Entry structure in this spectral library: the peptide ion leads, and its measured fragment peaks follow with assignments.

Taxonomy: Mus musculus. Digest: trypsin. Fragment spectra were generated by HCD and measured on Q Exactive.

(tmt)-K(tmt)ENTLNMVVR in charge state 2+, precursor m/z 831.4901
101.071 29;
112.087 55 "imm. R-NH3";
115.087 41;
116.071 45;
138.055 30;
142.097 51;
155.126 141;
156.123 83;
157.108 32 "y1-H2O";
157.132 50;
158.092 87 "y1-NH3";
158.129 29;
158.136 81;
159.133 48;
173.149 77;
175.086 45;
175.119 765 "y1";
175.156 32;
176.159 43;
186.152 46;
188.159 45;
230.170 672 "cleaved tag";
246.090 29 "int NM";
248.180 47;
257.160 98 "y2-NH3";
274.187 73 "y2";
316.191 46;
345.159 31 "int NMV";
345.196 60;
373.255 50 "y3";
376.275 250;
415.760 34;
447.312 203;
452.286 49;
466.283 87;
473.255 55;
504.295 51 "y4";
508.828 68;
522.826 157 "b5(2+)";
546.308 29;
556.292 42;
559.432 58 "a1";
565.850 98;
574.302 178;
579.847 999 "b6(2+)";
580.341 59;
587.427 154 "b1";
601.310 53 "y5-NH3";
618.337 39 "y5";
629.345 30;
631.371 204;
645.367 766 "b7(2+)";
649.385 102;
655.360 40;
659.464 51;
672.391 56;
673.370 289;
680.903 90;
686.388 35 "b8-NH3(2+)";
688.474 36 "a2";
694.901 353 "b8(2+)";
716.470 83 "b2";
720.423 121;
731.421 62 "y6";
744.435 103 "b9(2+)";
745.419 35;
752.927 53;
754.432 55;
786.455 159;
788.507 81;
801.475 31;
809.478 134;
814.482 98;
822.486 94 "prec-H2O(2+)";
822.977 290 "prec-NH3(2+)";
849.463 29;
903.565 30 "a4";
914.513 68;
929.485 34 "y8-NH3";
931.558 48 "b4";
946.512 153 "y8";
1028.552 33;
1044.644 55 "b5";
1075.555 145 "y9";
1158.685 141 "b6";
1231.675 33;
1261.734 43 "a7";
1289.728 130 "b7";
1333.748 33;
1360.803 29 "a8";
1388.794 126 "b8";
1432.811 142;
1463.833 31;
1486.827 80;
1487.840 148;
1489.833 133;
1503.851 226;
1504.849 513;
1506.859 433;
1507.857 658
Chance of being right: 0.99